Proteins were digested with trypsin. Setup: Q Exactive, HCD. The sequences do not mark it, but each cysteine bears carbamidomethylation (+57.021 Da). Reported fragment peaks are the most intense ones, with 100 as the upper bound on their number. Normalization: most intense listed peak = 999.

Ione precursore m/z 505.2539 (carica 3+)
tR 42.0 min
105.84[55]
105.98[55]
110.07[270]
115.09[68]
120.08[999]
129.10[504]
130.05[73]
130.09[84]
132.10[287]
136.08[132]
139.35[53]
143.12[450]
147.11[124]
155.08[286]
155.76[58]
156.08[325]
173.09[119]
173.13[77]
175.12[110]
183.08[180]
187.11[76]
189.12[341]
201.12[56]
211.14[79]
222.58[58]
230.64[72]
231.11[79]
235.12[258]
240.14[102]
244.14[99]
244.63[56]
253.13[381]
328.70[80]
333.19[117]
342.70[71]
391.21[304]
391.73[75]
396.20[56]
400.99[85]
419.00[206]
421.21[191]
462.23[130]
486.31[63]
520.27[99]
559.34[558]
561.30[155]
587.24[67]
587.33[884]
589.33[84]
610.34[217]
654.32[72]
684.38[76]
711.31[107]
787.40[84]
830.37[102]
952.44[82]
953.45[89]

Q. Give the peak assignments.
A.
- y1, 132.10
- y2, 189.12
- y8, 830.37
- b2, 244.14
- b3, 391.21
- b4 2+, 244.63
- b5, 587.33
- b6, 684.38
- b6 2+, 342.70
- b12-H2O 2+, 654.32
- a5, 559.34
- internal-PPPE, 421.21
- immonium F, 120.08

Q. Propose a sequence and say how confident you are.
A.
* SRFPVPPPECSAGI: 0.99

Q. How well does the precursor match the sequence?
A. m/z calculated: 505.2538. Resulting error: +0.2 ppm.

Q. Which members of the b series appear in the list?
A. b2, b3, b4, b5 and b6.

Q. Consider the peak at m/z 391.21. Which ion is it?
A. The peak at m/z 391.21 belongs to b3, i.e. the first 3 residues (SRF), charge 1+.